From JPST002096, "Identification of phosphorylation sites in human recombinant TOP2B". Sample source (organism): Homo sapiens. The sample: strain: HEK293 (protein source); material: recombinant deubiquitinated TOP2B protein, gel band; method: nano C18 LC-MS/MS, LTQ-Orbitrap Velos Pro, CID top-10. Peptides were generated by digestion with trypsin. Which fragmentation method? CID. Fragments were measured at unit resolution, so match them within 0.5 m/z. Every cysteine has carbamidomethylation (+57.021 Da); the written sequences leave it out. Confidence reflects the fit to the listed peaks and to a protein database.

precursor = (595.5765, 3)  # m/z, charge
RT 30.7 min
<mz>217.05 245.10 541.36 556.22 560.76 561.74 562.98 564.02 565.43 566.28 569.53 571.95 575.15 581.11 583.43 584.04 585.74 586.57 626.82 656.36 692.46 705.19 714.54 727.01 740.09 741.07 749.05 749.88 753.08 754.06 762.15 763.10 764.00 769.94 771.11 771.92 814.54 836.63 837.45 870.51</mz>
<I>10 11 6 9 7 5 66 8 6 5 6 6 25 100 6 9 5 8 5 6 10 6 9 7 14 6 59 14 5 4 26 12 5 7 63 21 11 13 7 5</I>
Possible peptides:
1. IMIMTDQDQDGSHIK with an iron(III) ion in place of three protons (+52.911 Da); the site is not settled | 90%
Peak labels:
m/z 541.36: y_5
m/z 656.36: y_6
m/z 714.54: y_12^2
m/z 771.11: y_13^2
m/z 836.63: y_14^2
m/z 245.10: b_2
m/z 565.43: b_9^2
m/z 556.22: b_9-H2O^2
m/z 217.05: a_2